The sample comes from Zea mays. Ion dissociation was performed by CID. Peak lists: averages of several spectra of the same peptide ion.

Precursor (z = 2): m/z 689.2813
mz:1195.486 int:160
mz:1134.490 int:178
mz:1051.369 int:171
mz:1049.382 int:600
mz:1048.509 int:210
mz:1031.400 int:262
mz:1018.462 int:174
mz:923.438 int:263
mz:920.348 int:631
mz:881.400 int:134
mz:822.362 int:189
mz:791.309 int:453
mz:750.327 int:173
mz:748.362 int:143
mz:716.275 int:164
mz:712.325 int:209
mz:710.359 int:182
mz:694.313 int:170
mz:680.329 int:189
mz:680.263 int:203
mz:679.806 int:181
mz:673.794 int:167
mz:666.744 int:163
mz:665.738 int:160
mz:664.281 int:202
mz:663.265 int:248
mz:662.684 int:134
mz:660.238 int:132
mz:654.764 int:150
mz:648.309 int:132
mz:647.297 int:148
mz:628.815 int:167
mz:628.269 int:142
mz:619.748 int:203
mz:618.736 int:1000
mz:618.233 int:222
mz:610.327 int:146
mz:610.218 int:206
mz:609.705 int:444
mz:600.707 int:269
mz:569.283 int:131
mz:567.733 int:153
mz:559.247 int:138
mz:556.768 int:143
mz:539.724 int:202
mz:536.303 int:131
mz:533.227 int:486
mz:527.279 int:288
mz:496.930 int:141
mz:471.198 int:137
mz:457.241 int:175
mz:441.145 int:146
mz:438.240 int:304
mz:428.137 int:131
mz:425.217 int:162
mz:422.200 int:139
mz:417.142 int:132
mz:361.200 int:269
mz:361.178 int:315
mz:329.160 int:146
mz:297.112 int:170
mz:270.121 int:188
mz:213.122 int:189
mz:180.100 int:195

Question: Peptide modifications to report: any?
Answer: The answer is no.

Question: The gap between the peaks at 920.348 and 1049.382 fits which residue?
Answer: The gap comes to 129.034. The residue that fits is glutamate (E), residue mass 129.043.

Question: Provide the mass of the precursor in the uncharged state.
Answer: 1376.548 Da, from (m/z − 1.00728) × 2.

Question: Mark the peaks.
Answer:
* 361.178 = y3 +GER
* 533.227 = y5 +GD
* 791.309 = y7 +EE
* 920.348 = y8 +E
* 1049.382 = y9 +E
* 618.233 = y10(2+) +W
* 329.160 = b3 +AAW
* 716.275 = b6 +EEE
* 1031.400 = y9-H2O
* 680.263 = precursor-H2O(2+)

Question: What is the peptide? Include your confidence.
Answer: AAWEEEEGDGER
How sure: confident, 99%